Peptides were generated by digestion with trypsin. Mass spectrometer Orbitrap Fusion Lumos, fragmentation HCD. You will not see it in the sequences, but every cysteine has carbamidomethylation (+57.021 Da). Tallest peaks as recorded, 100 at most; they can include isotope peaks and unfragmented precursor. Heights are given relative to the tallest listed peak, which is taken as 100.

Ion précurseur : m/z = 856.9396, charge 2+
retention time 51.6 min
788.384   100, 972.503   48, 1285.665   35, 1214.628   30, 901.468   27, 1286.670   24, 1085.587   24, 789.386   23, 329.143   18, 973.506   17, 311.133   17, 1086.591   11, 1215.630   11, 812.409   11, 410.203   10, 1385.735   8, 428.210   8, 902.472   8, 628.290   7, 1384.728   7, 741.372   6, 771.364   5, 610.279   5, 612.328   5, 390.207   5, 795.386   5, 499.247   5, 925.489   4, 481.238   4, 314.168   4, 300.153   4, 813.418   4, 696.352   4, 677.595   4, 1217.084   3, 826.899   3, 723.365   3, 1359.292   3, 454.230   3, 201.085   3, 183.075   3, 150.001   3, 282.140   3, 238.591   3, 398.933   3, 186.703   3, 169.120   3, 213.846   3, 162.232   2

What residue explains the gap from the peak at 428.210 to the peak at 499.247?
It works out to 71.037, which fits alanine (A) (residue mass 71.037).

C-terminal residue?
R, arginine.

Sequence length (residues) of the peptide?
A total of 16 residues.

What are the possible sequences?
1. EAQVAELAIPTAESQR (prob. 99%)

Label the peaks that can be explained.
b2-H2O at 183.075 | b2 at 201.085 | int VAE at 300.153 | b3-H2O at 311.133 | int AEL at 314.168 | b3 at 329.143 | y3 at 390.207 | b4-H2O at 410.203 | b4 at 428.210 | b5-H2O at 481.238 | b5 at 499.247 | b6-H2O at 610.279 | b6 at 628.290 | b7-H2O at 723.365 | b7 at 741.372 | y7-NH3 at 771.364 | y7 at 788.384 | y7 isotope at 789.386 | b8-NH3 at 795.386 | b8 at 812.409 | b8 isotope at 813.418 | y8 at 901.468 | y8 isotope at 902.472 | b9 at 925.489 | y9 at 972.503 | y9 isotope at 973.506 | y10 at 1085.587 | y10 isotope at 1086.591 | y11 at 1214.628 | y11 isotope at 1215.630 | y12 at 1285.665 | y12 isotope at 1286.670 | y13 at 1384.728 | y13 isotope at 1385.735

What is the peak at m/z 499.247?
For m/z 499.247, the assignment is b5: the first 5 residues (EAQVA), charge 1+.

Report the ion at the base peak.
Peak at m/z 788.384, assigned y7: the last 7 residues (PTAESQR), charge 1+.

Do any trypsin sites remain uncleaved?
None were missed.